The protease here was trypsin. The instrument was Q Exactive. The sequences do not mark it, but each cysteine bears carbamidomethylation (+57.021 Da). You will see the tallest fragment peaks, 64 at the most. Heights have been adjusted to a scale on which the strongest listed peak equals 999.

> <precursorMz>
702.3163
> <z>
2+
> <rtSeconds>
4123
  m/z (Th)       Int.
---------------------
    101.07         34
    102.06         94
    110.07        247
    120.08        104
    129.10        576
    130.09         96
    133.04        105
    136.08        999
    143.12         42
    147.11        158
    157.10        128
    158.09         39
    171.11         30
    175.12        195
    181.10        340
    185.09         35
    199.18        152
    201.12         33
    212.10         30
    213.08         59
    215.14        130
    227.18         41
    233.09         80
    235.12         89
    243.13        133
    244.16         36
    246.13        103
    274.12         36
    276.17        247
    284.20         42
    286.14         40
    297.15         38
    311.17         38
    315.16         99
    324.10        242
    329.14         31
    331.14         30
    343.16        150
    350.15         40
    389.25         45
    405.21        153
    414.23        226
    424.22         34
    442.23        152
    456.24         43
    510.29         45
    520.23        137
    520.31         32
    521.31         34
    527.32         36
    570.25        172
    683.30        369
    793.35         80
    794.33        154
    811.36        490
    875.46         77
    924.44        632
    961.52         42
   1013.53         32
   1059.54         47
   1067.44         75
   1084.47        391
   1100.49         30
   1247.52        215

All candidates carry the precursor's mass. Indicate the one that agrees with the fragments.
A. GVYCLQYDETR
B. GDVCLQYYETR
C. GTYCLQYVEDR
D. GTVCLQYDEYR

Answer A: GVYCLQYDETR. Per candidate, the matched b and y ions number 10 for A, 3 for B, 1 for C and 1 for D.

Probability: 99%
Assignments:
- imm. Y, 136.08
- y7, 924.44
- a2, 129.10
- y6, 811.36
- y8, 1084.47
- y5, 683.30
- y2, 276.17
- internal YC, 324.10
- y9, 1247.52
- y1, 175.12
- y6-NH3, 794.33
- y3, 405.21
- y4, 520.23
- b2, 157.10
- imm. C(cam), 133.04
- internal CL-CO, 246.13
- imm. E, 102.06
- y6-H2O, 793.35
- y8-NH3, 1067.44
- y1-NH3, 158.09
- internal CL, 274.12
- imm. Q, 101.07